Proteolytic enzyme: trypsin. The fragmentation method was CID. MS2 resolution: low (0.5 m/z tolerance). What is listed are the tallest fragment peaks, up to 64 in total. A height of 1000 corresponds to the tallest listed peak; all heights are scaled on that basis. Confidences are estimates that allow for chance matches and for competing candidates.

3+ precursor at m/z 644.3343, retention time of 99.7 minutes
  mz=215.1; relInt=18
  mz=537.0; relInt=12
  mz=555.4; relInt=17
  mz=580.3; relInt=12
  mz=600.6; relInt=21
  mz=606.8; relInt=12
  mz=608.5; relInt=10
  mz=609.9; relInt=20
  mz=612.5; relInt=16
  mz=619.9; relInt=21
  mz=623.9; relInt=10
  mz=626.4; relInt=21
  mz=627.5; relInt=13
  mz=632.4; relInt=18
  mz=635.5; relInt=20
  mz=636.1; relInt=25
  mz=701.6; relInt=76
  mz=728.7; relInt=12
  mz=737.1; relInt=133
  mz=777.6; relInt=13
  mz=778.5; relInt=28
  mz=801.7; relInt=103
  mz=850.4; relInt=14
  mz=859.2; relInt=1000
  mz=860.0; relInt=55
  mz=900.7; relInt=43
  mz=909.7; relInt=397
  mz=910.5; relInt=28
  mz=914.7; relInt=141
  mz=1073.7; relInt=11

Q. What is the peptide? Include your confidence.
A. ITDEAYETFLK[Label:13C(6)15N(2)]NEIAR[Label:13C(6)15N(4)]
Chance of being right: 0.99

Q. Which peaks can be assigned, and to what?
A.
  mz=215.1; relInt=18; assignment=unknown
  mz=537.0; relInt=12; assignment=unknown
  mz=555.4; relInt=17; assignment=unknown
  mz=580.3; relInt=12; assignment=unknown
  mz=600.6; relInt=21; assignment=unknown
  mz=606.8; relInt=12; assignment=unknown
  mz=608.5; relInt=10; assignment=unknown
  mz=609.9; relInt=20; assignment=unknown
  mz=612.5; relInt=16; assignment=unknown
  mz=619.9; relInt=21; assignment=y10++
  mz=623.9; relInt=10; assignment=unknown
  mz=626.4; relInt=21; assignment=unknown
  mz=627.5; relInt=13; assignment=unknown
  mz=632.4; relInt=18; assignment=unknown
  mz=635.5; relInt=20; assignment=unknown
  mz=636.1; relInt=25; assignment=unknown
  mz=701.6; relInt=76; assignment=y11++
  mz=728.7; relInt=12; assignment=unknown
  mz=737.1; relInt=133; assignment=y12++
  mz=777.6; relInt=13; assignment=unknown
  mz=778.5; relInt=28; assignment=unknown
  mz=801.7; relInt=103; assignment=y13++
  mz=850.4; relInt=14; assignment=unknown
  mz=859.2; relInt=1000; assignment=y14++
  mz=860.0; relInt=55; assignment=unknown
  mz=900.7; relInt=43; assignment=y15-H2O++
  mz=909.7; relInt=397; assignment=y15++
  mz=910.5; relInt=28; assignment=unknown
  mz=914.7; relInt=141; assignment=unknown
  mz=1073.7; relInt=11; assignment=unknown

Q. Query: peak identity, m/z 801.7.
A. The peak at m/z 801.7 is y13++: the last 13 residues (EAYETFLKNEIAR), charge 2+.

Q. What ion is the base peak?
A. You are looking at y14++ at m/z 859.2, which corresponds to the last 14 residues (DEAYETFLKNEIAR), charge 2+.

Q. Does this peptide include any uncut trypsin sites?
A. None were missed.